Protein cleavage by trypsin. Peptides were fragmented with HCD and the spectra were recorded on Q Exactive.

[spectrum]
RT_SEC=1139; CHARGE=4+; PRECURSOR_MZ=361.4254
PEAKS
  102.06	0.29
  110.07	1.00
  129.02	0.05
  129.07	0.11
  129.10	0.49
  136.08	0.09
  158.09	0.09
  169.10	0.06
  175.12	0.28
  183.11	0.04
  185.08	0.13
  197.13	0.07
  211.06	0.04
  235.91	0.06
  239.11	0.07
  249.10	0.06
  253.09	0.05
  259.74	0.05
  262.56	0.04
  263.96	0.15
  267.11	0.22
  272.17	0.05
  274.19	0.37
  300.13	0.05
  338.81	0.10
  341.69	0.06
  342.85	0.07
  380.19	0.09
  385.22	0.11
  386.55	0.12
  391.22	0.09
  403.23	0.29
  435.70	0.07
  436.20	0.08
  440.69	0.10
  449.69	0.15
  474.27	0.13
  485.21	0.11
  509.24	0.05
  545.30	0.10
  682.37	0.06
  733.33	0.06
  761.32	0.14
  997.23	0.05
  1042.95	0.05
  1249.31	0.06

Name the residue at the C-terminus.
Arginine, i.e. R.

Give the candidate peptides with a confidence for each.
HELEDHHAAEVR (very strong, 99%)

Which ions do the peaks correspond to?
imm E 102.06, imm H 110.07, y1-NH3 158.09, y1 175.12, a2 239.11, b2-H2O 249.10, internal DH 253.09, b2 267.11, y2 274.19, b7+++ 300.13, y6++ 341.69, b3 380.19, y3-H2O 385.22, y3 403.23, b7-H2O++ 440.69, b7++ 449.69, y4 474.27, b8++ 485.21, b4 509.24, y5 545.30, y6 682.37, a6 733.33, b6 761.32